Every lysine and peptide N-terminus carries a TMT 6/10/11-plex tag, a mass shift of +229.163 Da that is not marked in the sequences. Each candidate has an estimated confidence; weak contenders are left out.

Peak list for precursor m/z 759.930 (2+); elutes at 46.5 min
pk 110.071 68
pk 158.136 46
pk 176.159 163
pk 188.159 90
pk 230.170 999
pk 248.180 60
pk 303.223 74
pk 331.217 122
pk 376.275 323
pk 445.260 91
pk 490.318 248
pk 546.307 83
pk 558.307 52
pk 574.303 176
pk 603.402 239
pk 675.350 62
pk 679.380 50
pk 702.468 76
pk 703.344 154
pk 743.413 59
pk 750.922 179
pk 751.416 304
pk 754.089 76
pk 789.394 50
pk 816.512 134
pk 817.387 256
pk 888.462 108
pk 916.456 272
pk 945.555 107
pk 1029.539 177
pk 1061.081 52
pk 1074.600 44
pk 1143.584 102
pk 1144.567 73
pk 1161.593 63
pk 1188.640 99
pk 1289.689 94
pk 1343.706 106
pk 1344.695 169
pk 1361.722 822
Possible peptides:
#1 TNEENVLNK | 99%
PTMs: only the fixed ones | Formula: C59[13C]8H113N15[15N]2O22 | Theoretical neutral mass: 1517.8455 Da | Explained intensity: 69% | Bond coverage: 8 of 8 | Precursor neutral mass: 1517.845 Da | Residues whose order the peaks leave open: none
Labelled peaks: 230.170 -> intact tag | 303.223 -> a1 | 331.217 -> b1 | 376.275 -> y1 | 445.260 -> b2 | 490.318 -> y2 | 546.307 -> a3 | 574.303 -> b3 | 603.402 -> y3 | 675.350 -> a4 | 702.468 -> y4 | 703.344 -> b4 | 750.922 -> parent-H2O(2+) | 751.416 -> parent-NH3(2+) | 789.394 -> a5 | 816.512 -> y5 | 817.387 -> b5 | 888.462 -> a6 | 916.456 -> b6 | 945.555 -> y6 | 1029.539 -> b7 | 1074.600 -> y7 | 1143.584 -> b8 | 1188.640 -> y8

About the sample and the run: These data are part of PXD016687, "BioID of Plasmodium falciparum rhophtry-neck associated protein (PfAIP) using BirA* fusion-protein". The material is from Plasmodium falciparum. The study characterises the rhoptry protein ARO and its interacting protein AIP in Plasmodium falciparum and their role in red blood cell invasion. Proximity biotinylation (DiQ-BioID) was used: parasites expressing PfAIP-2xFKBP-GFP and a mCherry-FRB-BirA* ligase were split into rapalog-treated and untreated cultures, biotinylated proteins were enriched and compared by TMT labelling. Experimental condition: material: schizont-infected erythrocytes; genotype: PfAIP-2xFKBP-GFP with mCherry-FRB-BirA* ligase; extract: streptavidin enrichment of biotinylated proteins; method: TMT labelling, nanoLC-MS/MS Q Exactive Plus, positive DDA; mixed samples: rapalog-treated and untreated. Digestion protease: trypsin.